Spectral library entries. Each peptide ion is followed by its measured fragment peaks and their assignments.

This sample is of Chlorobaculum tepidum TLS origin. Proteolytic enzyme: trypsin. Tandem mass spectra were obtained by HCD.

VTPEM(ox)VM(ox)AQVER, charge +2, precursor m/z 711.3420
183.149, 19
199.108, 42
201.123, 18 [b2+]
213.084, 14
215.139, 13
226.988, 12
227.103, 33
233.132, 54
239.867, 13
261.126, 20
317.013, 12
331.209, 18
358.175, 15
374.138, 45 [internal PEM(ox)]
390.172, 17
413.242, 16
531.291, 22 [y4+]
535.952, 14
579.285, 81 [y10-CH4SO++]
598.312, 19
602.325, 24 [y5+]
611.285, 100 [y10++]
619.310, 17
628.315, 23
678.843, 20
685.363, 33 [y6-CH4SO+]
749.361, 71 [y6+]
848.430, 39 [y7+]
854.389, 20
867.469, 20
931.466, 47 [y8-CH4SO+]
968.434, 20
995.463, 34 [y8+]
1008.438, 20
1045.490, 30
1093.563, 25
1097.476, 27
1109.487, 29
1110.506, 19
1157.554, 46
1158.580, 19
1159.572, 19
1222.568, 19
1432.129, 19
Match probability: 99%

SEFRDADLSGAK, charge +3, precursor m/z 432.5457
181.061, 5
183.113, 7
189.087, 35 [a2+]
189.260, 5
200.139, 30 [y2-H2O+]
201.123, 11 [y2-NH3+]
208.953, 81
210.950, 100
212.948, 13
217.082, 12 [b2+]
218.149, 7 [y2+]
223.845, 5
228.133, 5
235.109, 6
240.134, 11
274.950, 5
275.172, 13 [y3+]
315.140, 5
320.920, 19
322.917, 18
351.596, 5
360.029, 10
361.027, 20
362.027, 48
362.204, 31 [y4+]
402.175, 5
409.849, 6
415.036, 6
415.849, 7
425.854, 11
463.224, 6
475.290, 10 [y5+]
536.230, 8
540.279, 43 [y10++]
566.295, 6
604.800, 11 [y11++]
605.268, 33
637.331, 16
777.371, 6
821.345, 16 [b7+]
828.029, 5
852.185, 6
862.403, 12
905.447, 14
933.441, 8
Match probability: 99%

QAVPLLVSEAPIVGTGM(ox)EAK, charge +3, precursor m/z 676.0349
183.149, 79 [internal PL-CO]
199.072, 16 [internal SE-H2O]
200.103, 20 [b2+]
211.144, 63 [internal PL]
217.082, 30 [internal SE]
218.150, 10 [y2+]
281.161, 8 [b3-H2O+]
282.145, 10 [b3-NH3+]
282.182, 14 [internal API]
288.119, 14 [internal SEA]
298.140, 9 [internal EAP]
299.172, 44 [b3+]
310.213, 16 [internal VPL]
311.701, 8
324.229, 37 [internal PLL]
361.235, 21
367.235, 7 [internal PIVG]
386.740, 8
395.302, 10
395.745, 29
423.297, 26 [internal VPLL]
460.267, 10
487.251, 10 [y5-CH4SO+]
491.298, 8 [b5-H2O+]
492.282, 15 [b5-NH3+]
492.319, 7
494.334, 6
509.309, 24 [b5+]
509.766, 28 [y10++]
523.325, 13
551.250, 14 [y5+]
588.300, 12 [y6-CH4SO+]
594.399, 7 [a6+]
604.383, 19 [b6-H2O+]
605.371, 14 [b6-NH3+]
621.362, 9
622.393, 89 [b6+]
639.372, 8 [internal PLLVSE]
645.321, 51 [y7-CH4SO+]
652.298, 18 [y6+]
691.308, 8 [y7-H2O+]
703.450, 7 [b7-H2O+]
704.440, 7 [b7-NH3+]
709.319, 94 [y7+]
710.409, 14
721.462, 27 [b7+]
744.389, 48 [y8-CH4SO+]
790.380, 10 [y8-H2O+]
790.483, 15 [b8-H2O+]
808.388, 83 [y8+]
857.473, 11 [y9-CH4SO+]
909.505, 7
919.524, 10 [b9-H2O+]
921.471, 17 [y9+]
936.514, 6
937.533, 8 [b9+]
954.526, 73 [y10-CH4SO+]
990.562, 9 [b10-H2O+]
1000.513, 9 [y10-H2O+]
1008.572, 17 [b10+]
1018.524, 100 [y10+]
1025.562, 7 [y11-CH4SO+]
1089.562, 11 [y11+]
1305.635, 8 [y13+]
Match probability: 99%

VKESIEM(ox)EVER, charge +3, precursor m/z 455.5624
183.113, 10 [internal SI-H2O]
195.076, 25
199.071, 10
199.180, 20
201.123, 13 [internal SI]
213.087, 13
228.171, 17 [b2+]
229.118, 10 [internal EV]
232.140, 13
240.134, 13
259.075, 22 [internal EM(ox)-H2O]
265.171, 13
268.129, 7
269.124, 12
277.085, 15 [internal EM(ox)]
287.135, 14 [y2-NH3+]
304.162, 68 [y2+]
308.159, 27
312.156, 12
322.147, 7
324.119, 8
339.203, 8 [b3-H2O+]
354.669, 10
357.214, 10 [b3+]
363.675, 10
373.173, 12
388.118, 11
395.534, 7
403.230, 73 [y3+]
426.235, 7 [b4-H2O+]
430.266, 8
444.246, 9 [b4+]
458.261, 8 [internal KESI]
468.245, 8
486.256, 9
514.263, 42 [y4-H2O+]
519.748, 7
528.255, 12
532.273, 100 [y4+]
537.262, 10
542.256, 12
557.331, 10 [b5+]
561.749, 7
587.302, 7
588.287, 8
592.798, 8
598.276, 8
601.305, 13 [y10-CH4SO++]
615.309, 54 [y5-CH4SO+]
626.313, 14
633.306, 13 [y10++]
669.307, 7
679.309, 36 [y5+]
686.373, 16 [b6+]
726.342, 35
744.352, 40 [y6-CH4SO+]
784.332, 15
790.339, 7 [y6-H2O+]
808.350, 15 [y6+]
857.437, 10 [y7-CH4SO+]
926.458, 9
944.470, 19 [y8-CH4SO+]
1008.467, 8 [y8+]
1073.512, 15 [y9-CH4SO+]
Match probability: 99%

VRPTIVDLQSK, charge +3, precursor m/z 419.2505
183.113, 4
185.129, 5
187.108, 6 [internal VD-CO]
187.144, 20
198.088, 7 [internal QS-H2O]
198.124, 4
199.108, 7 [internal PT]
201.124, 38 [internal DL-CO]
213.645, 5
215.103, 11 [internal VD]
216.098, 7 [internal QS]
216.135, 12 [y2-H2O+]
227.151, 10
229.119, 18 [internal DL]
234.145, 49 [y2+]
239.151, 48 [b2-NH3+]
242.150, 10 [internal LQ]
246.145, 5
248.161, 8
256.177, 29 [b2+]
270.187, 13
278.156, 9
284.197, 4
288.171, 4
300.156, 8
310.156, 7
322.156, 4
327.167, 5
328.188, 5 [internal IVD]
329.183, 5 [internal LQS]
344.193, 21 [y3-H2O+]
345.177, 35 [y3-NH3+]
357.178, 12 [internal DLQ]
362.204, 16 [y3+]
371.241, 11
395.230, 6
410.252, 20
426.283, 20 [a4+]
435.240, 7
436.267, 42 [b4-H2O+]
444.210, 6 [internal DLQS]
454.278, 96 [b4+]
475.288, 37 [y4+]
495.341, 24
508.289, 7
510.257, 7
523.336, 27
539.367, 98 [a5+]
549.352, 6 [b5-H2O+]
555.304, 7
567.362, 100 [b5+]
572.306, 7 [y5-H2O+]
573.315, 36
581.294, 19
590.315, 89 [y5+]
608.360, 10
623.316, 17
636.336, 4
637.315, 14
638.436, 6
689.384, 34 [y6+]
694.377, 12
723.387, 9
781.458, 10 [b7+]
Match probability: 99%

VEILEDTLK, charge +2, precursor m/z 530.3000
183.113, 17
187.071, 12
187.108, 10
187.144, 31 [internal TL-CO]
187.153, 6
197.129, 9 [internal TL-H2O]
199.180, 14 [internal IL-CO]
200.139, 22
201.123, 94 [a2+]
209.055, 6
215.139, 36 [internal TL]
227.175, 7 [internal IL]
228.135, 6
229.118, 89 [b2+]
240.134, 11
243.109, 7
243.134, 19 [internal EI]
258.145, 7
260.197, 8 [y2+]
268.165, 5
274.188, 15
276.155, 5
288.204, 7
304.162, 19
314.187, 11
342.180, 10
342.202, 9 [b3+]
346.125, 6 [internal EDT]
359.208, 15
361.246, 16 [y3+]
369.681, 14
387.203, 6
441.198, 12
456.223, 5
459.209, 10 [internal LEDT]
471.243, 5 [internal ILED]
476.273, 13 [y4+]
512.260, 5
554.281, 9
572.294, 14
574.264, 7
587.302, 9 [y5-H2O+]
605.315, 43 [y5+]
613.356, 6
618.320, 9
623.796, 13
630.357, 9
637.314, 7
702.412, 5
718.398, 62 [y6+]
733.347, 13
749.397, 8
750.399, 11
751.400, 15
759.462, 12
793.423, 14
817.441, 15
831.482, 100 [y7+]
845.477, 5
846.433, 27
888.478, 8
942.511, 9 [y8-H2O+]
960.525, 37 [y8+]
963.527, 8
Match probability: 99%